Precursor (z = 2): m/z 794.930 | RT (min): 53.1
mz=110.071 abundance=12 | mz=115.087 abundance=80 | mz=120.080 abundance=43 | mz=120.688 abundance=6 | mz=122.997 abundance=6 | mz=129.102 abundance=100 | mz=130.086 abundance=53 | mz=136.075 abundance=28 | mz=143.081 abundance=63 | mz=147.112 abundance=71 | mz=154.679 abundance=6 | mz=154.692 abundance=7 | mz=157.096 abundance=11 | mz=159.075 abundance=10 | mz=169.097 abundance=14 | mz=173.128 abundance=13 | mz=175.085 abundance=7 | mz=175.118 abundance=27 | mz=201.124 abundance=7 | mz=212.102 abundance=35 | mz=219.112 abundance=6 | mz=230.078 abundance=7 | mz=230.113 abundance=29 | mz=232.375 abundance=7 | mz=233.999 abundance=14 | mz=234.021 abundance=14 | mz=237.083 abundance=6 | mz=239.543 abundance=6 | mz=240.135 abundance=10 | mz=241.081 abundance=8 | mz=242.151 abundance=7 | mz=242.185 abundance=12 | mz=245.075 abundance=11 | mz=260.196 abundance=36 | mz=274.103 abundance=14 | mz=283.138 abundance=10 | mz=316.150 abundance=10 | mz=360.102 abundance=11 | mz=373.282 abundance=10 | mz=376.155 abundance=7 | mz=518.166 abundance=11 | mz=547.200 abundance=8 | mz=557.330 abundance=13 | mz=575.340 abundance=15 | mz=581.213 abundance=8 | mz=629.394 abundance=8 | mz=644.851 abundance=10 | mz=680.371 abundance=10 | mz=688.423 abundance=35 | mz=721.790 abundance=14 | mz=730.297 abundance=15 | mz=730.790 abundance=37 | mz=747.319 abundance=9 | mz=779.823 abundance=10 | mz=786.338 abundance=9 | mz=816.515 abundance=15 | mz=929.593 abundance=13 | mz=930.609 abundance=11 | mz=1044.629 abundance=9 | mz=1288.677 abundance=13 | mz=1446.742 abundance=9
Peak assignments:
115.087: a1
129.102: y1-H2O
130.086: y1-NH3
143.081: b1
147.112: y1
159.075: internal SA
173.128: internal LS-CO
201.124: internal LS
212.102: b2-H2O
230.113: b2
242.185: y2-H2O
245.075: internal DE
260.196: y2
274.103: internal SAD
283.138: b3-H2O
316.150: internal LSD
360.102: internal DED
373.282: y3
557.330: y5-H2O
575.340: y5
644.851: y11++
680.371: y12++
688.423: y6
816.515: y7
929.593: y8
1044.629: y9
Candidate peptides:
* [Carbamyl]-VSADEDLKLSDLLK (90%)
Monoisotopic mass: 1587.8356 Da; Intensity explained: 62%; Backbone bonds with an ion: 11 of 13; Organism: Homo sapiens; Residues the ladder does not order: D4-E5, S10-D11

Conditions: The biological source of the sample is Homo sapiens. Cleavage enzyme: trypsin. Note that fragmentation was by HCD.